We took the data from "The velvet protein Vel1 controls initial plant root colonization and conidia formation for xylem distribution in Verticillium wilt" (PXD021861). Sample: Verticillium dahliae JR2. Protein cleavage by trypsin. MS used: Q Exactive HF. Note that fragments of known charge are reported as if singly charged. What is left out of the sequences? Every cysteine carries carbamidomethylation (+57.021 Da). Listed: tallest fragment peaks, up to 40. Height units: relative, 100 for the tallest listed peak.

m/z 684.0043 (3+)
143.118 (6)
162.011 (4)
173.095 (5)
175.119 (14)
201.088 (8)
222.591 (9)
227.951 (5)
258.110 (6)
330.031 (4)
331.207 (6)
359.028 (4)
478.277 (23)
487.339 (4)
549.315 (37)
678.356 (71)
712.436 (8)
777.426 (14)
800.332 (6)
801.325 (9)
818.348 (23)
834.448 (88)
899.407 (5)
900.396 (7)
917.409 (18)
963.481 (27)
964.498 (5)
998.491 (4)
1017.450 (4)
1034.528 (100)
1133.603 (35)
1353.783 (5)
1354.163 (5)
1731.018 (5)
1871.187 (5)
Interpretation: GTGLM[Oxidation]GGNNVVAEGVEAFGVR (prob. 0.99)
Modified residues: oxidation on M5
Chemical formula: C86H140N26O30S
Calculated mass: 2048.9949 Da
Error: -1.9 ppm
Matched intensity: 86%
Cleavages seen: 11 of 20
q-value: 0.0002
Observed mass: 2048.991 Da
Order taken from the database: G1-N9, G19-V20
Labelled peaks: 1034.528 y10, 834.448 y8, 678.356 y6, 549.315 y5, 1133.603 y11, 963.481 y9, 478.277 y4, 818.348 b9, 917.409 b10, 777.426 y7, 175.119 y1, 801.325 b9-NH3, 201.088 internal-AE, 900.396 b10-NH3, 258.110 internal-AEG, 331.207 y3, 800.332 b9-H2O, 899.407 b10-H2O